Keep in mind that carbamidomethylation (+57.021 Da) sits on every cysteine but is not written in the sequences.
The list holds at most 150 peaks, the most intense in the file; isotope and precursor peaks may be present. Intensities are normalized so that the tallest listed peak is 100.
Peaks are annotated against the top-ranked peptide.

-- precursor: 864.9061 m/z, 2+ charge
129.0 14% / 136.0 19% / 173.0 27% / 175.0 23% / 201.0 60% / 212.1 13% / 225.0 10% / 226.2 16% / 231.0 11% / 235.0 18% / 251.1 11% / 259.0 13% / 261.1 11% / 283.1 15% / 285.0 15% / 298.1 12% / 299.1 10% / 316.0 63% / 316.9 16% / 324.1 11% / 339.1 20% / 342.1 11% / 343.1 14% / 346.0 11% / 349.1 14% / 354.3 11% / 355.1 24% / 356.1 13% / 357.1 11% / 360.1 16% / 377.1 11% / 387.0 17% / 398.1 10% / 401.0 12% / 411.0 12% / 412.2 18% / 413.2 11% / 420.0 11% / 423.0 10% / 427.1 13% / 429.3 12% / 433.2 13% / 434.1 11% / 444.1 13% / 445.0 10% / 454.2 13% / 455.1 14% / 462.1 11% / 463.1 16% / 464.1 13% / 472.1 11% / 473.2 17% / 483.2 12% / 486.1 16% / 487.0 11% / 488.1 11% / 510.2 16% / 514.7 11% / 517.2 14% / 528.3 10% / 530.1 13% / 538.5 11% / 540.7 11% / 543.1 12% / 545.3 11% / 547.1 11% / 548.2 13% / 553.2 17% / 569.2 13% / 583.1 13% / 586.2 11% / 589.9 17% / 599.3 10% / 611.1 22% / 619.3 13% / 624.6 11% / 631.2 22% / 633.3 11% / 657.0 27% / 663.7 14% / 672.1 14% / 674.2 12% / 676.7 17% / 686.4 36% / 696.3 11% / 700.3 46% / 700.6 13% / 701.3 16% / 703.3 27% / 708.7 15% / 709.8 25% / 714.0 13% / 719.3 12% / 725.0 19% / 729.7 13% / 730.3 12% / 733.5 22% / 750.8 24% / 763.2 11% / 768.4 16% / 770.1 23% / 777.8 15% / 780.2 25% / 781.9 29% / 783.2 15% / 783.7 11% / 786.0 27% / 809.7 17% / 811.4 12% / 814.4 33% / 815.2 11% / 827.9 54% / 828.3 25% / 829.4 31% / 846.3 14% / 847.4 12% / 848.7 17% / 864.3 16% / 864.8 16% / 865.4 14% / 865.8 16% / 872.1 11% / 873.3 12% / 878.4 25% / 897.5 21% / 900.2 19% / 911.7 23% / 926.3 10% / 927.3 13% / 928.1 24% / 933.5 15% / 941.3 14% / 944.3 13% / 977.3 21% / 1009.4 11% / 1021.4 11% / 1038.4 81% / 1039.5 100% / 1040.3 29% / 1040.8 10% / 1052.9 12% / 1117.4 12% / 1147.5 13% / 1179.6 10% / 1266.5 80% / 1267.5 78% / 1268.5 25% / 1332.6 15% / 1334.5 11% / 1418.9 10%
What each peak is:
mz,ion
175.0,y1
553.2,y4
700.3,y5
828.3,y6
941.3,y7
1038.4,y8
1266.5,y10
829.4,y13++
201.0,b2
316.0,b3
463.1,b4
1021.4,y8-NH3
298.1,b3-H2O
173.0,a2
136.0,immonium Y
1267.5,y10 isotope
Likeliest peptide: AEDFPMPLQFTNYR - 0.99
PTMs: none | Calculated monoisotopic mass: 1727.7977 Da | Intensity explained: 22% | Bond coverage: 10 of 13 | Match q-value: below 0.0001 | From protein: Nucleotide-binding protein Tery_2743 (Tery_2743, Q110Z7) | Organism: Trichodesmium erythraeum | Measured neutral mass: 1727.798 Da | Order taken from the database: P5-M6, T11-Y13

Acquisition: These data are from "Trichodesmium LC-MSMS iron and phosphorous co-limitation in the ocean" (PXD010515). Sample organism: Trichodesmium erythraeum IMS101. The enzyme used for digestion was trypsin. The instrument used was Orbitrap Fusion. The fragment scans are low resolution (about ±0.5 m/z).